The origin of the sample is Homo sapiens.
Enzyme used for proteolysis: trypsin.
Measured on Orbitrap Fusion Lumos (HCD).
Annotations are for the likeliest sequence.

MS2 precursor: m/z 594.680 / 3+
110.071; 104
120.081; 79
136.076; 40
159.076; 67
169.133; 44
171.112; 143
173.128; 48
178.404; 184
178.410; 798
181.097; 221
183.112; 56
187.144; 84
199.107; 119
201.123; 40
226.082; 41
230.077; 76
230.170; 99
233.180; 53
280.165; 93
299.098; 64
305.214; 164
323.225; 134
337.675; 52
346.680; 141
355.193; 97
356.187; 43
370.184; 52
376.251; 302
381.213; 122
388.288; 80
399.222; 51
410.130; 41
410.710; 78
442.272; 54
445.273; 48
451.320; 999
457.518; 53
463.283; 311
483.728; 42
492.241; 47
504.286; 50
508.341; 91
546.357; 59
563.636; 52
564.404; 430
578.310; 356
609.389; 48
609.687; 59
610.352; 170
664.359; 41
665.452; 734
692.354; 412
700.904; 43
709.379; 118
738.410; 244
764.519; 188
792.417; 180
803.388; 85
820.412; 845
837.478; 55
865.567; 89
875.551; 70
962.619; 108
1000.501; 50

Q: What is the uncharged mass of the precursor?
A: 1781.018 Da, obtained as 3 × (m/z − 1.00728).

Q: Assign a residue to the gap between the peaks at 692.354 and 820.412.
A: They sit 128.058 apart, and that matches glutamine (Q) (residue mass 128.059).

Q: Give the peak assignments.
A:
y(1) +K[TMTpro] 451.320
y(2) +I 564.404
y(3) +T 665.452
y(4) +V 764.519
y(5) +T 865.567
y(6) +P 962.619
b(1) +[TMTpro]-A 376.251
b(2) +S 463.283
b(3) +D 578.310
b(4) +N 692.354
b(5) +Q 820.412
b(2)-H2O 445.273
b(5)-NH3 803.388
b(7)-H2O 1000.501
a(4) 664.359
a(5) 792.417
int PT-CO 171.112
int TV-CO 173.128
int PT-H2O 181.097
int TV-H2O 183.112
int PT 199.107
int TV 201.123
int DN 230.077
int PTVT 399.222
cleaved tag 305.214

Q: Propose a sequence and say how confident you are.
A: [TMTpro]-ASDNQPTVTIK[TMTpro]
Reliability: 0.99

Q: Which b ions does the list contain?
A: b1, b2, b3, b4 and b5.

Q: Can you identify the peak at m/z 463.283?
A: m/z 463.283 is b(2): the first 2 residues (AS), charge 1+.

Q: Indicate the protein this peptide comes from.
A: Endoplasmic reticulum chaperone BiP (HSPA5, P11021), residues 454 to 464.

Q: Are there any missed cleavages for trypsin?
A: Missed cleavages: none.